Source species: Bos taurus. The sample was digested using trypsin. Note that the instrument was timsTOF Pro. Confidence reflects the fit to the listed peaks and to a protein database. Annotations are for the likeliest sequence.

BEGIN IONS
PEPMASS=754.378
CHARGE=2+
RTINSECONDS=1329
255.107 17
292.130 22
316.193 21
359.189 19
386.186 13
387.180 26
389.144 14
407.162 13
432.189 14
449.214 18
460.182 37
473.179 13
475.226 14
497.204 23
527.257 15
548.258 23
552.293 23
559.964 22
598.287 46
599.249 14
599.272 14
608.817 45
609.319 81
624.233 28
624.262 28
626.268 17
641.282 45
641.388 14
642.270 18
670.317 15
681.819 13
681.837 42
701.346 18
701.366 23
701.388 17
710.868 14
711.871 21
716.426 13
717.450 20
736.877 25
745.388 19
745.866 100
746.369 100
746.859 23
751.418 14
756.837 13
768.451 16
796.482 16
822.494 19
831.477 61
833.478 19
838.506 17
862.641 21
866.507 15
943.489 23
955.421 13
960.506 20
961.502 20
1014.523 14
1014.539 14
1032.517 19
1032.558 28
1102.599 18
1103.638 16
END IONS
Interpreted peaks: 831.48 [y7], 960.51 [y8 +E], 1102.60 [y10 +AA], 608.82 [y11++ +N], 710.87 [y13++ +GF], 292.13 [b3 +SGF], 943.49 [y8-NH3], 1014.52 [y9-NH3], 389.14 [b4-NH3], 460.18 [b5-NH3], 745.39 [precursor-H2O++], 745.87 [precursor-NH3++], 746.37 [precursor-NH3++ isotope], 961.50 [y8 isotope]
Candidate: SGFNAAEDAQTLRK (confidence 55%)
Measured neutral mass: 1506.741 Da